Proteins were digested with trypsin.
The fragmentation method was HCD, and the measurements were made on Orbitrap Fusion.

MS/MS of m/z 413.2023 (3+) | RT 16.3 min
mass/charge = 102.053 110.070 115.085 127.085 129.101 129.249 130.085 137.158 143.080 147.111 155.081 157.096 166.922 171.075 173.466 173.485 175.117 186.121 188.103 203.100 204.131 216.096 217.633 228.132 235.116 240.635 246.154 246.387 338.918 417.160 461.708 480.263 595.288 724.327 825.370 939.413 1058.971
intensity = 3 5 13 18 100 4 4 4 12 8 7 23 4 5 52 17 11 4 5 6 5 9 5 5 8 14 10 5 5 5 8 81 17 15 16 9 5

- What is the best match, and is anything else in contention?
  GVAANTEDPHAR
Estimated confidence: 0.99

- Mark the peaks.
  175.117 y1, 246.154 y2, 480.263 y4, 240.635 y4++, 595.288 y5, 724.327 y6, 825.370 y7, 939.413 y8, 157.096 b2, 228.132 b3, 129.101 a2, 115.085 AA-CO internal, 143.080 AA internal, 188.103 NT-CO internal, 216.096 NT internal, 235.116 PH internal, 102.053 imm. E, 110.070 imm. H

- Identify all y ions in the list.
  y1, y2, y4, y5, y6, y7 and y8.